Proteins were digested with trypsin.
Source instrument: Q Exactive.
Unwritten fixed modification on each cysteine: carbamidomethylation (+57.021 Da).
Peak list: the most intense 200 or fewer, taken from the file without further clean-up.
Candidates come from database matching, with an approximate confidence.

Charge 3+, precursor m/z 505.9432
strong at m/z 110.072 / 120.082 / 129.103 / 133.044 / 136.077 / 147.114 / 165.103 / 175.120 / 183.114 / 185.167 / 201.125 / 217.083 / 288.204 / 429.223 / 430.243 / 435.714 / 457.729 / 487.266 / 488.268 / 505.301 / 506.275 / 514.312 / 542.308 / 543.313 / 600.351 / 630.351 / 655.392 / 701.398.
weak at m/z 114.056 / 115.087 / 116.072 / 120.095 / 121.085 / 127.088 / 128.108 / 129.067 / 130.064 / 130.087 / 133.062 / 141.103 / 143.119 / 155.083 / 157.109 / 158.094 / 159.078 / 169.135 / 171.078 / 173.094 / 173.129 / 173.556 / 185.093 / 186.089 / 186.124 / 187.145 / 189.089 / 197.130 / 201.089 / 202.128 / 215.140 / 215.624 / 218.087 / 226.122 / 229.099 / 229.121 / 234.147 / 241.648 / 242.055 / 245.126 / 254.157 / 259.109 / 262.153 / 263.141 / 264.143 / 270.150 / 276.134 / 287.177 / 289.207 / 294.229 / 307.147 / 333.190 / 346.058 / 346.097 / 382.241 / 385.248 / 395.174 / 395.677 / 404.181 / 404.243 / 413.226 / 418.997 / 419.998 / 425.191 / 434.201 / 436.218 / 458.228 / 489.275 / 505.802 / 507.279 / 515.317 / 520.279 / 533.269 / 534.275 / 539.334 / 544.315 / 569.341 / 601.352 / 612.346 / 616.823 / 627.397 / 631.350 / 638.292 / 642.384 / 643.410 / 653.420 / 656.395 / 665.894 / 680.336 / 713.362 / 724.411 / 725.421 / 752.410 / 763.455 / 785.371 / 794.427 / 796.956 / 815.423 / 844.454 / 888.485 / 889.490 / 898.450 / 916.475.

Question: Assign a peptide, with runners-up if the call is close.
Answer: RNTGIICTIGPASR (prob. 0.99)

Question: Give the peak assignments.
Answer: 175.120 = y1, 262.153 = y2, 333.190 = y3, 430.243 = y4, 215.624 = y4²⁺, 487.266 = y5, 600.351 = y6, 701.398 = y7, 429.223 = b4, 542.308 = b5, 655.392 = b6, 815.423 = b7, 916.475 = b8, 157.109 = y1-H2O, 158.094 = y1-NH3, 245.126 = y2-NH3, 514.312 = a5, 627.397 = a6, 226.122 = internal GPA, 385.248 = internal TGII, 133.044 = C(cam) immonium, 488.268 = y5+i, 489.275 = y5+2i, 515.317 = a5+i, 543.313 = b5+i, 544.315 = b5+2i, 601.352 = y6+i, 656.395 = b6+i

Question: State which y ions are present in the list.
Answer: y1, y2, y3, y4, y5, y6 and y7.